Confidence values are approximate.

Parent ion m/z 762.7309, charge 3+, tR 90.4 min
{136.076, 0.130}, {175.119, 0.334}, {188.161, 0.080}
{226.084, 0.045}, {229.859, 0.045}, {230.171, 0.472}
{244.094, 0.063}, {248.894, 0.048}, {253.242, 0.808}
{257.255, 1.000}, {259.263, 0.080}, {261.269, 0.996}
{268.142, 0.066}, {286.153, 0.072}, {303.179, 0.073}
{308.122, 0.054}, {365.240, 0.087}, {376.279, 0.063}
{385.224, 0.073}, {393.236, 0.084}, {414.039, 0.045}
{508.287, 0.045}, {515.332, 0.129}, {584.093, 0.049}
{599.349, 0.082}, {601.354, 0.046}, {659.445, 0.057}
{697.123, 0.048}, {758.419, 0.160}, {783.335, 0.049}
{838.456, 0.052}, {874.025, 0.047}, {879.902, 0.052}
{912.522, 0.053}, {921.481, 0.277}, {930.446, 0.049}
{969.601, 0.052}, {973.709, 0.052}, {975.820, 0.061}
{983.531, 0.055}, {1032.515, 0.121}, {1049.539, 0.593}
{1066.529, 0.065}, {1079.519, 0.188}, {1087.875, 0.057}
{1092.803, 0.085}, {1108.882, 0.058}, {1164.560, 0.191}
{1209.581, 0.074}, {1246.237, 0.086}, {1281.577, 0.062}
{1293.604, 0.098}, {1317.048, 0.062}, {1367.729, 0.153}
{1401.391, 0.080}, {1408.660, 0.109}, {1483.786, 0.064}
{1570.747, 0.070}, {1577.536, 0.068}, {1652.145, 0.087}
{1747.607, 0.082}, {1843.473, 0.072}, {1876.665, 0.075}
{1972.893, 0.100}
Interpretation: [TMT6plex]-YK[TMT6plex]ENEDQYNEIVQR
Estimated confidence: confident
Other candidates: -
Modified residues: a TMT 6/10/11-plex tag on the N-terminus and a TMT 6/10/11-plex tag on K2
Theoretical neutral mass: 2285.1694 Da
Share of listed intensity explained: 33%
Bonds covered: 9 of 13
Protein: Shootin-1 (MGAL_10B072167, A0A8B6HQX5)
Taxon: Mytilus galloprovincialis
Stretches of unproven order: K2-N4, N9-E10, I11-V12
Peak labels:
{136.076, 0.130} imm(Y), {175.119, 0.334} y1, {188.161, 0.080} unassigned
{226.084, 0.045} unassigned, {229.859, 0.045} unassigned, {230.171, 0.472} whole tag
{244.094, 0.063} unassigned, {248.894, 0.048} unassigned, {253.242, 0.808} unassigned
{257.255, 1.000} unassigned, {259.263, 0.080} unassigned, {261.269, 0.996} unassigned
{268.142, 0.066} unassigned, {286.153, 0.072} y2-NH3, {303.179, 0.073} y2
{308.122, 0.054} unassigned, {365.240, 0.087} a1, {376.279, 0.063} unassigned
{385.224, 0.073} y3-NH3, {393.236, 0.084} b1, {414.039, 0.045} unassigned
{508.287, 0.045} unassigned, {515.332, 0.129} y4, {584.093, 0.049} unassigned
{599.349, 0.082} unassigned, {601.354, 0.046} int(K[TMT6plex]EN), {659.445, 0.057} unassigned
{697.123, 0.048} unassigned, {758.419, 0.160} y6, {783.335, 0.049} unassigned
{838.456, 0.052} unassigned, {874.025, 0.047} unassigned, {879.902, 0.052} unassigned
{912.522, 0.053} unassigned, {921.481, 0.277} y7, {930.446, 0.049} unassigned
{969.601, 0.052} unassigned, {973.709, 0.052} unassigned, {975.820, 0.061} unassigned
{983.531, 0.055} unassigned, {1032.515, 0.121} y8-NH3, {1049.539, 0.593} y8
{1066.529, 0.065} unassigned, {1079.519, 0.188} unassigned, {1087.875, 0.057} unassigned
{1092.803, 0.085} unassigned, {1108.882, 0.058} unassigned, {1164.560, 0.191} y9
{1209.581, 0.074} unassigned, {1246.237, 0.086} unassigned, {1281.577, 0.062} unassigned
{1293.604, 0.098} y10, {1317.048, 0.062} unassigned, {1367.729, 0.153} unassigned
{1401.391, 0.080} unassigned, {1408.660, 0.109} unassigned, {1483.786, 0.064} unassigned
{1570.747, 0.070} unassigned, {1577.536, 0.068} unassigned, {1652.145, 0.087} unassigned
{1747.607, 0.082} unassigned, {1843.473, 0.072} unassigned, {1876.665, 0.075} unassigned
{1972.893, 0.100} unassigned

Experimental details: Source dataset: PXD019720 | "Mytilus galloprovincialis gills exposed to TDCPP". Derived from Mytilus galloprovincialis. Experimental condition: run type: fraction series; material: gills; mixed conditions: control, solvent control (acetone) and TDCPP 10 µg/L at 7 and 28 days; extract: high pH reversed-phase peptide fraction; fraction: fraction 3. Digest: trypsin. The measurements were made on LTQ Orbitrap Elite.